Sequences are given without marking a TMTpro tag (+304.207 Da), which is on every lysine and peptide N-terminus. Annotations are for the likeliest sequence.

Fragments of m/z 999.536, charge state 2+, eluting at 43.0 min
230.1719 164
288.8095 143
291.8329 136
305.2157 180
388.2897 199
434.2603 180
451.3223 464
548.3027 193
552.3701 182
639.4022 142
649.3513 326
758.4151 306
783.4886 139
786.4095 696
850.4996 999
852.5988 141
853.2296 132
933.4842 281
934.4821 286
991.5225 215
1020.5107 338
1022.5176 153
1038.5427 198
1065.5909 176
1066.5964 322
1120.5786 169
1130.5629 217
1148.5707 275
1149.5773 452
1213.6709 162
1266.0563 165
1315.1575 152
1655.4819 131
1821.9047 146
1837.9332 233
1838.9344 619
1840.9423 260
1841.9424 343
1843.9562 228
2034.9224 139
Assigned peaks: 451.3223 y1 +K, 552.3701 y2 +T, 639.4022 y3 +S, 850.4996 y5 +PN, 1065.5909 y7 +SQ, 434.2603 b1 +E, 548.3027 b2 +N, 649.3513 b3 +T, 786.4095 b4 +H, 933.4842 b5 +F, 1020.5107 b6 +S, 1148.5707 b7 +Q, 1130.5629 b7-H2O, 758.4151 a4, 1120.5786 a7, 305.2157 cleaved tag, 934.4821 b5 M+1
Best match: ENTHFSQPNSTK 0.99
Share of listed intensity explained: 52%
Bonds covered: 10 of 11
Neutral mass: 1997.057 Da
Order not shown by the fragments: P8-N9

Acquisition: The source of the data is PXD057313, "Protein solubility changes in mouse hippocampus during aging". This sample is of Mus musculus origin. Experimental condition: run type: fraction series; material: hippocampus; fraction: 40. Enzyme: trypsin. The spectra come from Orbitrap Exploris 480, and fragmentation was by HCD.